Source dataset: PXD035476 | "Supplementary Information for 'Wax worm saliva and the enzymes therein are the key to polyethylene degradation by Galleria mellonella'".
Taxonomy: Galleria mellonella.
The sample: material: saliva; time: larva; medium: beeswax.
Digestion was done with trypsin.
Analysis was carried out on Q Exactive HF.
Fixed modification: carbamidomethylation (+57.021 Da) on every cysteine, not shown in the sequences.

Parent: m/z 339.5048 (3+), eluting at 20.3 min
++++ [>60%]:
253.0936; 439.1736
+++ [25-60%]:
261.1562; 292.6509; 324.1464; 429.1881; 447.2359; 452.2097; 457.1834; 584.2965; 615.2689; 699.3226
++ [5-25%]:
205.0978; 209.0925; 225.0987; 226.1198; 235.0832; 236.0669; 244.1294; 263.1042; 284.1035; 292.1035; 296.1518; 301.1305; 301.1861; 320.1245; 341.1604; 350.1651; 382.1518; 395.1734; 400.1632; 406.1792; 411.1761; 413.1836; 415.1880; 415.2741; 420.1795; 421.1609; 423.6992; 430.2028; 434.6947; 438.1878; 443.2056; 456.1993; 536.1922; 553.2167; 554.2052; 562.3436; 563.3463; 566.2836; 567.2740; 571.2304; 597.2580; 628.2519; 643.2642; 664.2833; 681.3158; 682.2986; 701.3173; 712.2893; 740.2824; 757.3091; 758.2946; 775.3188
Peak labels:
y2-NH3+ 244.13
y2+ 261.16
y4++ 292.65
int GFD 320.12
y5-H2O++ 341.16
y5++ 350.17
int FDH 400.16
y6-NH3++ 415.19
y6++ 423.70
int HWN 438.19
int DHW 439.17
y7-H2O++ 443.21
y3+ 447.24
y7++ 452.21
int GFDH 457.18
int DHWN 553.22
y4-H2O+ 566.28
y4-NH3+ 567.27
y4+ 584.30
y5-H2O+ 681.32
y5-NH3+ 682.30
y5+ 699.32
Suggested sequence: IGFDHWNK 0.99
Modified residues: none; Molecular formula: C48H65N13O12; Calculated monoisotopic mass: 1015.4876 Da; Matched intensity: 44%; Bond coverage: 6 of 7; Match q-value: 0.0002; Precursor neutral mass: 1015.493 Da; Order not fixed by the main ion series: N7-K8